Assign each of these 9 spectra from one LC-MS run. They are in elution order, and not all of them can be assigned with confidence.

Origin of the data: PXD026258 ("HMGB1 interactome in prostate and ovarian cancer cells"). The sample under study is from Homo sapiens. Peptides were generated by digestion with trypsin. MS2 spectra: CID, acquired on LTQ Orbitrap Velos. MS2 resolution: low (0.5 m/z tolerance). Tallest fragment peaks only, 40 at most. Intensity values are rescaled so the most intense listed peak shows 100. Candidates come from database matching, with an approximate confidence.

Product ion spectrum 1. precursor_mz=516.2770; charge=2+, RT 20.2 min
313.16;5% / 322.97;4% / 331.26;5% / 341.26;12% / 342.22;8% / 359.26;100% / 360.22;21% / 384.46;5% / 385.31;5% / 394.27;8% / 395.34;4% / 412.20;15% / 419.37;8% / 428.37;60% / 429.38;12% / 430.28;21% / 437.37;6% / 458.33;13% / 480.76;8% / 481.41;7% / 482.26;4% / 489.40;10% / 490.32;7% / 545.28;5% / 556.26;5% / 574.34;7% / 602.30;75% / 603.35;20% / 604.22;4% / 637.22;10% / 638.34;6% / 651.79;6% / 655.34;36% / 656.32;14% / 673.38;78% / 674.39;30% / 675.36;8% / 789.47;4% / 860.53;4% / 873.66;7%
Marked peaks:
ion	m/z
y3 or b3	359.26
y7	673.38
y6	602.30
b7-18	655.34
y7 iso1	674.39
b4	430.28
y6 iso1	603.35
b4-18	412.20
b3-18 or y3-18	341.26
a3	331.26
y5	545.28
Assignment: RVCAGEGLAR (strong)

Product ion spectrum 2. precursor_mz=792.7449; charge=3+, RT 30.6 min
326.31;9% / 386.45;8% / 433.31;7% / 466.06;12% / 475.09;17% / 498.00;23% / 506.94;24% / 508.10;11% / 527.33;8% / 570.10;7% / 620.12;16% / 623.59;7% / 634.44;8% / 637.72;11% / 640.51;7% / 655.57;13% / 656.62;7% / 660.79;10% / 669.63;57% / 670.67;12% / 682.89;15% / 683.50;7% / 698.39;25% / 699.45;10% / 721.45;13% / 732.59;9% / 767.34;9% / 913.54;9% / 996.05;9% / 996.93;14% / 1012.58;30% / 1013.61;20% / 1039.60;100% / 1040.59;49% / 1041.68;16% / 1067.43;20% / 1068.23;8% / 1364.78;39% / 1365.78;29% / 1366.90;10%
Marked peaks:
ion	m/z
y11	1039.60
b12(2+)	669.63
y11 iso1	1040.59
y14	1364.78
b9	1012.58
y14 iso1	1365.78
b6	698.39
b21(2+)	1067.43
b9 iso1	1013.61
b11(2+)	620.12
y14(2+)	682.89
b12-18(2+) or b12-17(2+)	660.79
b6 iso1	699.45
b19(2+)	996.05
b7-18	767.34
b8	913.54
y15(2+)	732.59
y4	386.45
y13(2+)	634.44
b3	433.31
y12(2+)	570.10
Assignment: RM[Oxidation]EPPASKVPEVPTAPATDAAPK (strong)
Theoretical neutral mass: 2375.2155 Da
Precursor error: -1.1 ppm
Share of listed intensity explained: 68%
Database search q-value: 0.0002

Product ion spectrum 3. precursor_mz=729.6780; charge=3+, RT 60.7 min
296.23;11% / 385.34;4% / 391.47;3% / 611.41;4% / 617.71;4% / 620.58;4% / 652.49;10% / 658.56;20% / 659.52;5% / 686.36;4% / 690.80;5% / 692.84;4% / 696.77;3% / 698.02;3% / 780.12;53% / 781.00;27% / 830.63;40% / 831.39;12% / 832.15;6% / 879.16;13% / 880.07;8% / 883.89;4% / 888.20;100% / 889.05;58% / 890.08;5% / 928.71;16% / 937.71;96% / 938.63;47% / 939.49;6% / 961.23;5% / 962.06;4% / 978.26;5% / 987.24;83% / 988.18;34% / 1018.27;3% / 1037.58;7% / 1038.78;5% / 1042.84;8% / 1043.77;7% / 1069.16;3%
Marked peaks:
ion	m/z
y16(2+)	888.20
y17(2+)	937.71
y18(2+)	987.24
y14(2+)	780.12
y15(2+)	830.63
y18(3+)	658.56
y16-18(2+)	879.16
b3-18	296.23
y19(2+)	1037.58
b6-18	611.41
Assignment: LTVVDTPGYGDAINCRDCFK (strong)

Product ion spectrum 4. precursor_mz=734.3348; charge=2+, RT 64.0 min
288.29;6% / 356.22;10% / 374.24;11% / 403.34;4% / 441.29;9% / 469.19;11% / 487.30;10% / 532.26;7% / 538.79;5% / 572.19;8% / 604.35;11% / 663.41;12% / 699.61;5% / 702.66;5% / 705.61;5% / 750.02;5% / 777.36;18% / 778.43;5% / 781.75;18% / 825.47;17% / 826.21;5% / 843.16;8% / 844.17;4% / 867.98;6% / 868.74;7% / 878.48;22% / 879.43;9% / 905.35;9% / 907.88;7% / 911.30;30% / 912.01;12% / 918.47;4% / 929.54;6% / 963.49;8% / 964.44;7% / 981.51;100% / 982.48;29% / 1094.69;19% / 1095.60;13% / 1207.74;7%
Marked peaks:
ion	m/z
y8	981.51
y8 iso1	982.48
y7	878.48
y9	1094.69
y6	777.36
y9 iso1	1095.60
y5	663.41
b4-18	469.19
b3	374.24
y10(2+)	604.35
b3-18	356.22
b4	487.30
y7 iso1	879.43
b5-18	572.19
y8-18	963.49
y4	532.26
y10	1207.74
y2	288.29
y6 iso1	778.43
y9-18(2+)	538.79
b8-18	918.47
y3	403.34
Assignment: EMLICTNMEDLR (strong)

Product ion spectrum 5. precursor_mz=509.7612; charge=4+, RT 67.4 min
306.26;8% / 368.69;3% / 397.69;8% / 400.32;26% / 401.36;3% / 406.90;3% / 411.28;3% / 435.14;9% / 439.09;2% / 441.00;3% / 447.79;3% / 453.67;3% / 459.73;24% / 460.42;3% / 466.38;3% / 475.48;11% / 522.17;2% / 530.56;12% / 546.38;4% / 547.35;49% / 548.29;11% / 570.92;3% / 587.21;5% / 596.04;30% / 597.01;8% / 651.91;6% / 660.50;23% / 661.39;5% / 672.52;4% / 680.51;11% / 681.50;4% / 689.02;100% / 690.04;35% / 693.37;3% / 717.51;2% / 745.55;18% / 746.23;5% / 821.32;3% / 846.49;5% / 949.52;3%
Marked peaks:
ion	m/z
b13(2+)	689.02
y5	547.35
b13(3+)	459.73
b12(2+) or y6	660.50
b14(2+)	745.55
b10-18(2+)	530.56
y5 iso1	548.29
b8(2+)	475.48
b8	949.52
y7	717.51
Assignment: MKAFIRCVGAELGLDCPGR (weak)

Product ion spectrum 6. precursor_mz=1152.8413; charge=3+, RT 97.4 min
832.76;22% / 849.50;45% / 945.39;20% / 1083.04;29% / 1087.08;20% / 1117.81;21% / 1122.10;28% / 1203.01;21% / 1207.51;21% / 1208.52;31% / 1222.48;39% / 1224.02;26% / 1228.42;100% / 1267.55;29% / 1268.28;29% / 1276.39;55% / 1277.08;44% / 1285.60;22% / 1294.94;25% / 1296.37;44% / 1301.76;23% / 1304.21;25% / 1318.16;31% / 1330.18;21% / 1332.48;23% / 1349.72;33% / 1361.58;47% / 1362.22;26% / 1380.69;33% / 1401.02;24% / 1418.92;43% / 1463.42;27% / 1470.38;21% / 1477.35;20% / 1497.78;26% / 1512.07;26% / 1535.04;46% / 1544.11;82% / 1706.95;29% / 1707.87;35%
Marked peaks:
ion	m/z
y22(2+)	1276.39
y24(2+)	1361.58
y7	849.50
b16 iso1	1707.87
y12	1380.69
b13	1349.72
b16	1706.95
y14(2+)	832.76
Assignment: SDMMSALGLGQEEDIESPWDSESISENFPQK (strong)
Theoretical neutral mass: 3455.5021 Da
Precursor error: -0.0 ppm
Share of listed intensity explained: 23%
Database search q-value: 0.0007

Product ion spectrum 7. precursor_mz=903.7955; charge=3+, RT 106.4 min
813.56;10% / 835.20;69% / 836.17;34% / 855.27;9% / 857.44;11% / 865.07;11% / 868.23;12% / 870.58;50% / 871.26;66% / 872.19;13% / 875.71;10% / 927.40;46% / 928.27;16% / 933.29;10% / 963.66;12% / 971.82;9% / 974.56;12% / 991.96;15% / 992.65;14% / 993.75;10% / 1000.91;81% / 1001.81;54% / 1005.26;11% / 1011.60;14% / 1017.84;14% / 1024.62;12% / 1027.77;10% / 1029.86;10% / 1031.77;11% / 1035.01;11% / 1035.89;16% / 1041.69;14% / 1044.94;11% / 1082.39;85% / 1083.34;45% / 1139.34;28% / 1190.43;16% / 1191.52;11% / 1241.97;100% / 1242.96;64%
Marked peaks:
ion	m/z
y22(2+)	1241.97
y19(2+)	1082.39
y18(2+)	1000.91
y15(2+)	835.20
y16(2+)	870.58
y17(2+)	927.40
y21(2+)	1190.43
y8	992.65
b7	857.44
y8 iso1	993.75
Assignment: VQCCLYFIAPSGHGLKPLDIEFMK (strong)

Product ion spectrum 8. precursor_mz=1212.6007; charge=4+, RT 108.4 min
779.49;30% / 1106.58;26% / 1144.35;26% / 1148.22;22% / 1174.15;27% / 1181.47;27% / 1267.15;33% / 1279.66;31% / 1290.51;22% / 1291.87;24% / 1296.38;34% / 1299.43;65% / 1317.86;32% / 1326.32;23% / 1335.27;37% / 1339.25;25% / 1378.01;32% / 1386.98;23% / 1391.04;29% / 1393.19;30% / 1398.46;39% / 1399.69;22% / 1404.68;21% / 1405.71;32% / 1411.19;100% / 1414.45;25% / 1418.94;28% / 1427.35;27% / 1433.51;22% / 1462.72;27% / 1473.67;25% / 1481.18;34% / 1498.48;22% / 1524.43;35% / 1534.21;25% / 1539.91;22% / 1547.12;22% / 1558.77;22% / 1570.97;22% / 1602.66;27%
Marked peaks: -
Assignment: unidentified

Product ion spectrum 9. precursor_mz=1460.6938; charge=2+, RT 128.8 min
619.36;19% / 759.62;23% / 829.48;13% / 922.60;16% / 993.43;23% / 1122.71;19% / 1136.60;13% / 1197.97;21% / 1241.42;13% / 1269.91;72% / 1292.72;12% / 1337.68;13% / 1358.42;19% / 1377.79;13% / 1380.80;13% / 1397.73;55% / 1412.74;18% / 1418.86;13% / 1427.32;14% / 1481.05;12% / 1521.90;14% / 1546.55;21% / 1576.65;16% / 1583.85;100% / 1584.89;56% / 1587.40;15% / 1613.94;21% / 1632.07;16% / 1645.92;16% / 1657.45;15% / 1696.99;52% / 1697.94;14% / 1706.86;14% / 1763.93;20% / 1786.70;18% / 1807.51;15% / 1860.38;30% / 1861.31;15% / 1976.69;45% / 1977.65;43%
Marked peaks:
ion	m/z
y13	1583.85
y10	1269.91
y13 iso1	1584.89
y11	1397.73
y14	1696.99
y8	993.43
y6	759.62
y20-18(2+)	1197.97
y9	1122.71
b5-18	619.36
y7	922.60
y14 iso1	1697.94
y11-17	1380.80
b7-18	829.48
b11	1337.68
Assignment: EESYQPIVDYIDAQFEAYLQEELK (strong)
Theoretical neutral mass: 2919.3702 Da
Precursor error: +1.0 ppm
Share of listed intensity explained: 52%
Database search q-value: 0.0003